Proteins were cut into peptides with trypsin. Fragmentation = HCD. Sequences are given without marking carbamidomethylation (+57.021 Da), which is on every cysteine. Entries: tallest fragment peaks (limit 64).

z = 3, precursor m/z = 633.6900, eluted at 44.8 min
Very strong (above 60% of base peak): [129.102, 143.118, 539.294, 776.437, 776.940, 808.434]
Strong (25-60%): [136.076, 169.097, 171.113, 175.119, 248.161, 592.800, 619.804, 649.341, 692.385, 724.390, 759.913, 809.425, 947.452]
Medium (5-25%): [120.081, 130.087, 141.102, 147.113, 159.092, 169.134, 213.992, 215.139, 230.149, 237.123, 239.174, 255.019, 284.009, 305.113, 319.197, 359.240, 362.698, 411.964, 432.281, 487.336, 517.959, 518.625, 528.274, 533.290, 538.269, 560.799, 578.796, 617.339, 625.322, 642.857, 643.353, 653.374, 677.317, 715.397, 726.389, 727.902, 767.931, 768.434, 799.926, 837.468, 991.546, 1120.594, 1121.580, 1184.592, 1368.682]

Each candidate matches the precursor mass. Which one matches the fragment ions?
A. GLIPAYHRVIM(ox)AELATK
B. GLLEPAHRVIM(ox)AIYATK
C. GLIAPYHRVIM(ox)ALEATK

Candidate A: GLIPAYHRVIM(ox)AELATK. Matched ions (b and y): 10 for A, 6 for B and 8 for C.

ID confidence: confident
Labelled peaks:
- 147.113: y1
- 248.161: y2
- 319.197: y3
- 432.281: y4
- 991.546: y9
- 642.857: y11(2+)
- 724.390: y12(2+)
- 759.913: y13(2+)
- 808.434: y14(2+)
- 539.294: y14(3+)
- 171.113: b2
- 129.102: y1-H2O
- 130.087: y1-NH3
- 230.149: y2-H2O
- 715.397: y7-CH4SO
- 776.437: y14-CH4SO(2+)
- 799.926: y14-NH3(2+)
- 143.118: a2
- 625.322: internal PAYHR
- 136.076: immonium Y
- 776.940: y14-CH4SO(2+)+i